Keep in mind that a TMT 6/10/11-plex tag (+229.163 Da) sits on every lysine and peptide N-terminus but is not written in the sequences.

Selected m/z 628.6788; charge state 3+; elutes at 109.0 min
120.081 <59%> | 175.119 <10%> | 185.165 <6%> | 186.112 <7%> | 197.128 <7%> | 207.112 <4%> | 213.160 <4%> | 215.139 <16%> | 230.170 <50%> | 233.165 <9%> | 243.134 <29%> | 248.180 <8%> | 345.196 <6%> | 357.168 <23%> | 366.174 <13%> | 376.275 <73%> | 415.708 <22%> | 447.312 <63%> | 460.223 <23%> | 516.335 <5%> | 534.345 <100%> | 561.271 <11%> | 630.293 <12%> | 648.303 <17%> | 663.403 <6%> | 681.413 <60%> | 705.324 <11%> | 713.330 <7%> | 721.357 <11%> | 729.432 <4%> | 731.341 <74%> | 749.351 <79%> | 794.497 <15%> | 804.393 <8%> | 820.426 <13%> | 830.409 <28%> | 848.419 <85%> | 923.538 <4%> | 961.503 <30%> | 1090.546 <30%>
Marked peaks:
376.275: y1 +K
447.312: y2 +A
534.345: y3 +S
681.413: y4 +F
794.497: y5 +L
923.538: y6 +E
345.196: b1 +D
460.223: b2 +D
561.271: b3 +T
648.303: b4 +S
749.351: b5 +T
848.419: b6 +V
961.503: b7 +L
1090.546: b8 +E
516.335: y3-H2O
663.403: y4-H2O
630.293: b4-H2O
731.341: b5-H2O
830.409: b6-H2O
721.357: a5
820.426: a6
185.165: internal VL-CO
213.160: internal VL
215.139: internal LE-CO
243.134: internal LE
120.081: F immonium
230.170: intact tag
Leading candidate: DDTSTVLELFSAK
How sure: 99%
Bonds covered: 12 of 12 | Protein: Titin (TTN, A0A5F5PKC5) | Location: 4678-4690 | Taxon: Equus caballus | Stretches of unproven order: none

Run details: The sample is from Equus caballus. The study asks which muscle proteins and pathways underlie susceptibility to recurrent exertional rhabdomyolysis in Thoroughbred racehorses. Gluteus medius biopsies from race-trained mares taken after exercise were compared between healthy controls and RER-susceptible horses (between episodes) by TMT-labelled quantitative proteomics; dantrolene-treated susceptible horses were studied by RNA-seq. The single deposited run is a merged TMT11 multiplex containing all samples. Sample conditions: strain: Thoroughbred; material: gluteus medius muscle; mixed groups: 5 RER-susceptible and 5 control horses in one TMT11 multiplex. Proteolysis was carried out with trypsin. Instrument of acquisition: Q Exactive HF.